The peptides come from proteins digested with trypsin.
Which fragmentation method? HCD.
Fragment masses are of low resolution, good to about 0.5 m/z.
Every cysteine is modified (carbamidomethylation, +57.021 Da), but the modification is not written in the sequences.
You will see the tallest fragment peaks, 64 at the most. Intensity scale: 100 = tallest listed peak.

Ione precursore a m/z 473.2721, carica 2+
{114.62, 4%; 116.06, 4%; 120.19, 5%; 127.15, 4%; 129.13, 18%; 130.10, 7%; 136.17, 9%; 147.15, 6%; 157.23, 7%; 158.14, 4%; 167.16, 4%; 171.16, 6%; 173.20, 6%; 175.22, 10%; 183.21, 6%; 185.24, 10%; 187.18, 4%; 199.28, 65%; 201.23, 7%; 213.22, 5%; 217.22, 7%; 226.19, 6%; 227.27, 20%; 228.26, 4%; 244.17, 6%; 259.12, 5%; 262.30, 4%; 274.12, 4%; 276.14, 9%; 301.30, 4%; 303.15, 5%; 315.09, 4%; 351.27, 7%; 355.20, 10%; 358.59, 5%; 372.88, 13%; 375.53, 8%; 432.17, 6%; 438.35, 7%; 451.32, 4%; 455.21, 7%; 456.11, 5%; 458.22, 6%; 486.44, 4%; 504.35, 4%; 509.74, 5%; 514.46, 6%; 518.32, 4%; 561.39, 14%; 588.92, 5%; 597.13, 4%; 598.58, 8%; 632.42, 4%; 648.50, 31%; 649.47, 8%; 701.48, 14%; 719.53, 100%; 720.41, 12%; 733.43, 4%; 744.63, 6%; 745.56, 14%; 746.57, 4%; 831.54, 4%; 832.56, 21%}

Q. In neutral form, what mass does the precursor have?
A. 944.530 Da, found by subtracting 1.00728 from the m/z and multiplying the difference by 2.

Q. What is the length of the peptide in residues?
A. Peptide length = 9 residues.

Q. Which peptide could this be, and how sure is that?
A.
#1 LLASGEISR (confident)

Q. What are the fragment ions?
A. 175.22: y1+; 262.30: y2+; 504.35: y4+; 561.39: y5+; 648.50: y6+; 719.53: y7+; 832.56: y8+; 227.27: b2+; 157.23: y1-H2O+; 486.44: y4-H2O+; 701.48: y7-H2O+; 199.28: a2+; 649.47: y6+ isotope; 720.41: y7+ isotope

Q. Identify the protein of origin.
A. Large ribosomal subunit protein uL15 (rplO, Q9RSK9), residues 108 to 116.

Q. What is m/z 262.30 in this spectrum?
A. m/z 262.30 is due to y2+, that is, the last 2 residues (SR), charge 1+.